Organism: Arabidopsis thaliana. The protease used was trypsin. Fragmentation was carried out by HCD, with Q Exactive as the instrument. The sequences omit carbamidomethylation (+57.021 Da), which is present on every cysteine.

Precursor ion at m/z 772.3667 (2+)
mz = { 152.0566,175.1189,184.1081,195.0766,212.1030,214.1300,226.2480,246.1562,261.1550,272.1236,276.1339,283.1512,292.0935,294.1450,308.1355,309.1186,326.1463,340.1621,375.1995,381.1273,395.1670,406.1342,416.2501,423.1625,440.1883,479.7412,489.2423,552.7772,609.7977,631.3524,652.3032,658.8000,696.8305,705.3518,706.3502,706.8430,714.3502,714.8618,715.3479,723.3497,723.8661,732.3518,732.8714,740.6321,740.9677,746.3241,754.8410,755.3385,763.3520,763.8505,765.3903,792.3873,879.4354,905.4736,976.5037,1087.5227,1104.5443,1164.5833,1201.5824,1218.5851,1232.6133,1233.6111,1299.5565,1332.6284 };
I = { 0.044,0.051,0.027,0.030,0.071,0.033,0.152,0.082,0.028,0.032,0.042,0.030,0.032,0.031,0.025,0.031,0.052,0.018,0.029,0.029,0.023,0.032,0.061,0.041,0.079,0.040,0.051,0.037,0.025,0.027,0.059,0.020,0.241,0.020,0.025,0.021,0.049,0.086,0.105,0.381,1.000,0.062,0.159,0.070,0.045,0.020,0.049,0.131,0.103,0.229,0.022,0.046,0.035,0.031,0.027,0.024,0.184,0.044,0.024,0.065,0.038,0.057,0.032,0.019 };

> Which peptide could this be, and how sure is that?
NPNNPQNLYNNNK - 99%

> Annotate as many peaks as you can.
[(261.1550, "y2+ +NK"), (375.1995, "y3+ +N"), (489.2423, "y4+ +N"), (652.3032, "y5+ +Y"), (765.3903, "y6+ +L"), (879.4354, "y7+ +N"), (1104.5443, "y9+ +PQ"), (552.7772, "y9++"), (1218.5851, "y10+ +N"), (609.7977, "y10++"), (1332.6284, "y11+ +N"), (715.3479, "y12++ +P"), (212.1030, "b2+ +NP"), (326.1463, "b3+ +N"), (440.1883, "b4+ +N"), (1087.5227, "y9-NH3+"), (195.0766, "b2-NH3+"), (308.1355, "b3-H2O+"), (309.1186, "b3-NH3+"), (423.1625, "b4-NH3+"), (184.1081, "a2+"), (763.3520, "p-H2O++"), (763.8505, "p-NH3++"), (340.1621, "internal NPQ")]

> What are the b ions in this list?
b2, b3 and b4.

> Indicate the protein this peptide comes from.
GDP-Man:Man(1)GlcNAc(2)-PP-Dol alpha-1,3-mannosyltransferase (AN1_LOCUS6924, A0A654EQE2), residues 73 to 85; the same sequence is also encoded elsewhere (other genes: 4).

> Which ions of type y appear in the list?
y2, y3, y4, y5, y6, y7, y9, y10, y11 and y12.